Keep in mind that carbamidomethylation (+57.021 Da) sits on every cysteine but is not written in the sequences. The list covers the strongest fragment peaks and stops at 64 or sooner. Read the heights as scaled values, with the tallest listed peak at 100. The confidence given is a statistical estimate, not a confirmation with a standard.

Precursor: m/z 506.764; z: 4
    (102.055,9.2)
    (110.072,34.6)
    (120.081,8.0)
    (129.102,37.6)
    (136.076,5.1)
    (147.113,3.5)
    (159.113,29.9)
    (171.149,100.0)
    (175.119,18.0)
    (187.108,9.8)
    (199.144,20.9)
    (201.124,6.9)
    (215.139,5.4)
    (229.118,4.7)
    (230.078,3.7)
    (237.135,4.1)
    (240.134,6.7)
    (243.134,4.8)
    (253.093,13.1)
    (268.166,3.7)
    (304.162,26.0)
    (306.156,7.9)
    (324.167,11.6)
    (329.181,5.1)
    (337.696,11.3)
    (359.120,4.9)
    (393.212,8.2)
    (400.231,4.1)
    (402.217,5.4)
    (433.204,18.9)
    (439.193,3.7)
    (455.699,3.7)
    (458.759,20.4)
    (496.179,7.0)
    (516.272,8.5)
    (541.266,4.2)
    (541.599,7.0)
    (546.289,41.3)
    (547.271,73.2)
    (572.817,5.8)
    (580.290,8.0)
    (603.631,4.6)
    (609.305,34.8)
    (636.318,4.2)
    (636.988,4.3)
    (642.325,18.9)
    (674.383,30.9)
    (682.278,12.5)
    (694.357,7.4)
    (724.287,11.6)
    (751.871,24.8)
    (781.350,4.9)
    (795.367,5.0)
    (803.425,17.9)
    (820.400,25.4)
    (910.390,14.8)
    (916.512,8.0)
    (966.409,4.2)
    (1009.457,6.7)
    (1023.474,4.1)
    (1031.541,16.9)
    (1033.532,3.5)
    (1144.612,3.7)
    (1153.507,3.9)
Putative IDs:
  VVSVHDNEIDLEKIEER - confident
Mods: none
Elemental formula: C86H142N24O32
Intensity explained: 82%
Cleavages seen: 15 of 16
Species: Burkholderia thailandensis
Residues the ladder does not order: N7-E8
Marked peaks:
175.119 y1
304.162 y2
433.204 y3
546.289 y4
674.383 y5
337.696 y5^2+
803.425 y6
402.217 y6^2+
916.512 y7
458.759 y7^2+
1031.541 y8
516.272 y8^2+
1144.612 y9
572.817 y9^2+
694.357 y11^2+
751.871 y12^2+
820.400 y13^2+
547.271 y13^3+
580.290 y14^3+
609.305 y15^3+
642.325 y16^3+
199.144 b2
329.181 y5-NH3^2+
393.212 y6-H2O^2+
268.166 b3-H2O
171.149 a2
159.113 int. VS-CO
187.108 int. VS
201.124 int. ID-CO
215.139 int. EI-CO
229.118 int. ID
230.078 int. DN
237.135 int. VH
243.134 int. EI
253.093 int. HD
306.156 int. SVH-H2O
324.167 int. SVH
359.120 int. DNE
439.193 int. SVHD
496.179 int. HDNE
102.055 imm(E)
110.072 imm(H)

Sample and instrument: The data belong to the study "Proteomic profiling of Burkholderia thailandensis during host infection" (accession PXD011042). Species in the dataset: Homo sapiens and Burkholderia thailandensis. Sample details: extract: total lysate (input); fraction: gel band 10. Digested with trypsin. The peptides were measured on Q Exactive.